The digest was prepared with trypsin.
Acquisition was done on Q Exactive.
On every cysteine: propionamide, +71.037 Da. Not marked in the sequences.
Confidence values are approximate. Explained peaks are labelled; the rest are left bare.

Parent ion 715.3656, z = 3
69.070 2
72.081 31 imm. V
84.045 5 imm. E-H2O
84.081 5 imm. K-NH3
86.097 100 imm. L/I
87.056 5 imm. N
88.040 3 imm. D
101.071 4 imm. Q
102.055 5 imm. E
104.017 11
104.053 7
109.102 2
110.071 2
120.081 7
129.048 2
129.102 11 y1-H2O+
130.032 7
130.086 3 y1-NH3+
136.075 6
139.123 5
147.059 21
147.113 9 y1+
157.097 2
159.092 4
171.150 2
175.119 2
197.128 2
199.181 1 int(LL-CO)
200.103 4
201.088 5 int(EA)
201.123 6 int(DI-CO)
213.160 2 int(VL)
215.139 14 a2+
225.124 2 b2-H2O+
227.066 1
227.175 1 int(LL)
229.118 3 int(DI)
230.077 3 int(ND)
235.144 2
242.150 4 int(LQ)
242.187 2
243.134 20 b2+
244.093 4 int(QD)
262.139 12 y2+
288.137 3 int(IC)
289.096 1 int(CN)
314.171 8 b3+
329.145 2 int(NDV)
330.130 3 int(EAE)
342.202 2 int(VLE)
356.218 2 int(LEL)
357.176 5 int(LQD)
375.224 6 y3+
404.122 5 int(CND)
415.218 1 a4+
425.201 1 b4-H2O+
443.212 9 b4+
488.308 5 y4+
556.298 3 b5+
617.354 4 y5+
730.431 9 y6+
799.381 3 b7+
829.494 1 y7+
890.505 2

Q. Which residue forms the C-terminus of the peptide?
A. Residue: lysine (K).

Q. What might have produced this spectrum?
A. IEAELQDICNDVLELLDK, 99%